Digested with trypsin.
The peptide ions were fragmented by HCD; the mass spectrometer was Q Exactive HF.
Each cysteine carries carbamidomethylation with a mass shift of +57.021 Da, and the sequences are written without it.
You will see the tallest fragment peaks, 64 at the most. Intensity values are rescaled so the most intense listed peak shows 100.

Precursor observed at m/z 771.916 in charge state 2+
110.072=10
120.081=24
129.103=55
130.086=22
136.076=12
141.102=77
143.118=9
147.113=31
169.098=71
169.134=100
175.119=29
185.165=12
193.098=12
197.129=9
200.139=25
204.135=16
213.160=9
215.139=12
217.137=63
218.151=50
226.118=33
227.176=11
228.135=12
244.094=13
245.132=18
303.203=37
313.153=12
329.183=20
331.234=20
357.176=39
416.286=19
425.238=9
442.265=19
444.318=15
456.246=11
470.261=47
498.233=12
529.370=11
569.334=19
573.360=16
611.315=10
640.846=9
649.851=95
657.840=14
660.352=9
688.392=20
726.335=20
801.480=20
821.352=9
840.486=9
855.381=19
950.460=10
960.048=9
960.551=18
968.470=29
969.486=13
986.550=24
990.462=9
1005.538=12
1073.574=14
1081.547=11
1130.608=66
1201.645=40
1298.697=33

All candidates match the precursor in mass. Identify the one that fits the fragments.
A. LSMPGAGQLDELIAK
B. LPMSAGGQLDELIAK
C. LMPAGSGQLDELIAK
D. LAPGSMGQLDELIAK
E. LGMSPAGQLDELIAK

Best fit: C

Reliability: firm, 99%
Peak annotations: y1-H2O = 129.103 | y1-NH3 = 130.086 | y1 = 147.113 | y2-H2O = 200.139 | a2 = 217.137 | y2 = 218.151 | internal PAG = 226.118 | b2 = 245.132 | internal PAGS = 313.153 | y3 = 331.234 | internal QLD = 357.176 | y4 = 444.318 | internal PAGSGQ = 498.233 | y5 = 573.360 | y13-H2O²⁺ = 640.846 | y13²⁺ = 649.851 | y6 = 688.392 | y7 = 801.480 | y9 = 986.550 | y10 = 1073.574 | y11 = 1130.608 | y12 = 1201.645 | y13 = 1298.697